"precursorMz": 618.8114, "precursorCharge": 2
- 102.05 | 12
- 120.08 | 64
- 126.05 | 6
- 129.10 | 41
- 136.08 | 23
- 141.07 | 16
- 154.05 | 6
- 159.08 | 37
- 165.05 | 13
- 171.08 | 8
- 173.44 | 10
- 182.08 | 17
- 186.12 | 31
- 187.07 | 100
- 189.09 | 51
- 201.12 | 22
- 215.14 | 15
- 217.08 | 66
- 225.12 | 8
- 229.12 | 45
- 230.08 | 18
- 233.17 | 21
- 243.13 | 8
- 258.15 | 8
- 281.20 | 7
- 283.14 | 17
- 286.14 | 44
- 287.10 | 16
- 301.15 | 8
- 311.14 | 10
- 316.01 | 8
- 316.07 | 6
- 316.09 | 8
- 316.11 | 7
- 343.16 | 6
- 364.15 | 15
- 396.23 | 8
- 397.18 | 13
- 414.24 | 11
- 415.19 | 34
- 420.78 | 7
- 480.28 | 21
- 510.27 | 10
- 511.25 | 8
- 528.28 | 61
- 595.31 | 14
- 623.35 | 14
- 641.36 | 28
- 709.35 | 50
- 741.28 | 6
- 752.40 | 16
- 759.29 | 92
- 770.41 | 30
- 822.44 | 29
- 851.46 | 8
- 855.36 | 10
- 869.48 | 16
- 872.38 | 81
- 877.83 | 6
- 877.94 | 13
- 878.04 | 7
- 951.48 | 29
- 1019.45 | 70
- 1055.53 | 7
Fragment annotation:
182.08  y1 +Y
480.28  y4 +GKL
595.31  y5 +D
709.35  y6 +N
822.44  y7 +I
951.48  y8 +E
187.07  b2 +GE
286.14  b3 +V
415.19  b4 +E
1055.53  b10
528.28  b10²⁺
159.08  a2
258.15  a3
287.10  internal NDG
301.15  internal DGK
343.16  internal IND
414.24  internal DGKL
102.05  imm E
136.08  imm Y
Ranked matches: {"GEVEINDGKLY": 0.99}
Elemental formula: C54H85N13O20; Theoretical neutral mass: 1235.6034 Da; Intensity explained: 35%; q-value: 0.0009; Protein: Single Ig IL-1-related receptor (SIGIRR, Q6IA17); Residues: 155-165; Protein's organism: Homo sapiens; Order not fixed by the main ion series: G1-E2, G8-L10

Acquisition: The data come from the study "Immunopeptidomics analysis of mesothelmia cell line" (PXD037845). The sample originates from Homo sapiens. HLA class I immunopeptidome of a patient-derived epithelioid mesothelioma cell line, explored to find candidate tumor antigens (cancer testis antigens, endogenous retrovirus-derived and modified peptides) for vaccines. HLA-I peptides were immunoprecipitated from one cell line and fractionated into 10 pooled RP-HPLC fractions, each analysed by LC-MS/MS. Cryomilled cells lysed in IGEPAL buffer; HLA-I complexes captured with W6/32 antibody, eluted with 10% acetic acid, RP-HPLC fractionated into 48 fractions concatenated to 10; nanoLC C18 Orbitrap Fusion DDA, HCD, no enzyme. No protease was added before measurement. Acquisition instrument: Orbitrap Fusion.